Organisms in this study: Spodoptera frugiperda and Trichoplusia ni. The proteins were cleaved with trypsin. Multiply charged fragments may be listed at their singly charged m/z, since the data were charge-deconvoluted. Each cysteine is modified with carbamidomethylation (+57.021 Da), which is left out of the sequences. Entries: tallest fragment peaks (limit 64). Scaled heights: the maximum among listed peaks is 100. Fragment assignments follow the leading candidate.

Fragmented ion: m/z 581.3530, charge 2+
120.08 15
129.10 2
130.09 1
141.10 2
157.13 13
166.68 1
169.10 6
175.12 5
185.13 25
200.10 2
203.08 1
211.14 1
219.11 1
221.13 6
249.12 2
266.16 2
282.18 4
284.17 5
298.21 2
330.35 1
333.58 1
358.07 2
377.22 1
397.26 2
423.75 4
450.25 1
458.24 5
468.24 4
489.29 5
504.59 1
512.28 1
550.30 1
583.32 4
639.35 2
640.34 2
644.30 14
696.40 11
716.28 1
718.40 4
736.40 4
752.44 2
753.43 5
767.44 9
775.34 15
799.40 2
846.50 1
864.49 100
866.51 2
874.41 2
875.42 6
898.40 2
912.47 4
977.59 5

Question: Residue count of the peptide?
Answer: Its length is 11 residues.

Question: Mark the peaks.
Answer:
y2 +HK	284.17
y3 +L	397.26
y4 +D	512.28
y5 +A	583.32
y6 +L	696.40
y7 +A	767.44
y8 +P	864.49
y9 +L	977.59
y9^2	489.29
b2 +AL	185.13
b3 +L	298.21
y1-H2O	129.10
y1-NH3	130.09
y2-H2O	266.16
y8-H2O	846.50
y8-H2O^2	423.75
a2	157.13
internal PA-CO	141.10
internal PA	169.10
internal LP	211.14
internal LPA	282.18
internal PALAD	468.24

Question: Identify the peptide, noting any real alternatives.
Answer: ALLPALADLHK, probability 99%

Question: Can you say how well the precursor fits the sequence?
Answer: Referenced to the computed m/z of 581.3531, the error is -0.3 ppm.

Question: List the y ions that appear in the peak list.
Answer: y2, y3, y4, y5, y6, y7, y8 and y9.

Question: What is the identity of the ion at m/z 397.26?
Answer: m/z 397.26 is assigned as y3, that is, the last 3 residues (LHK), charge 1+.

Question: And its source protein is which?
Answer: Nuclear pore complex protein Nup133 (LOC113492995, A0A7E5VE26, Trichoplusia ni), residues 746 to 756.